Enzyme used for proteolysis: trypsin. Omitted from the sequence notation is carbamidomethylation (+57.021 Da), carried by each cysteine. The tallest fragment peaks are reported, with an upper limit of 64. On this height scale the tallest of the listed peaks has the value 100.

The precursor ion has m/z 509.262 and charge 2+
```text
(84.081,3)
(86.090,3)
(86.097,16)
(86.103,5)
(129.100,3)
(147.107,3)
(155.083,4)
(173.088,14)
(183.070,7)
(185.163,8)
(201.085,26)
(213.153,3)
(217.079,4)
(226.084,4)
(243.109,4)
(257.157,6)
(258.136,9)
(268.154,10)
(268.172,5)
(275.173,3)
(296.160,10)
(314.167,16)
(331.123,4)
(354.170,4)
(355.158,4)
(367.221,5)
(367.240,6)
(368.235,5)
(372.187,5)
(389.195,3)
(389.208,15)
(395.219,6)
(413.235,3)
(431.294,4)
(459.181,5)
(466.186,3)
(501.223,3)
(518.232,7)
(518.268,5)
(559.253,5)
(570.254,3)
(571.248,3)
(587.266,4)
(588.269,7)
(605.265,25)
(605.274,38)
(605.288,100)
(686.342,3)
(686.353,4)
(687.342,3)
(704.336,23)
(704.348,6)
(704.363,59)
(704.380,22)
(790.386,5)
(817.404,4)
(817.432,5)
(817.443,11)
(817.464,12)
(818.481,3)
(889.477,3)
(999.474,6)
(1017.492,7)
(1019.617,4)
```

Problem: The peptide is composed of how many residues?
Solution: The peptide has 9 residues.

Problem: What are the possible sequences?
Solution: EAIVSENQK (prob. 99%)

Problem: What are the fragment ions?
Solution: y2 275.173 | y3 389.208 | y5 605.288 | y6 704.363 | y7 817.443 | b2 201.085 | b3 314.167 | b4 413.235 | y1-H2O 129.100 | y2-H2O 257.157 | y3-NH3 372.187 | y4-NH3 501.223 | y5-H2O 587.266 | y5-NH3 588.269 | y6-H2O 686.342 | y6-NH3 687.342 | b3-H2O 296.160 | b4-H2O 395.219 | a2 173.088 | SE internal 217.079 | NQ internal 243.109 | SEN internal 331.123 | SENQ internal 459.181 | K-NH3 immonium 84.081 | L/I immonium 86.097

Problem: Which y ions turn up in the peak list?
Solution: y2, y3, y5, y6 and y7.

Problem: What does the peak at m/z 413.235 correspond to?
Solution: m/z 413.235 = b4; the first 4 residues (EAIV), charge 1+.

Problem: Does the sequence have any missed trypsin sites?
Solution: Zero.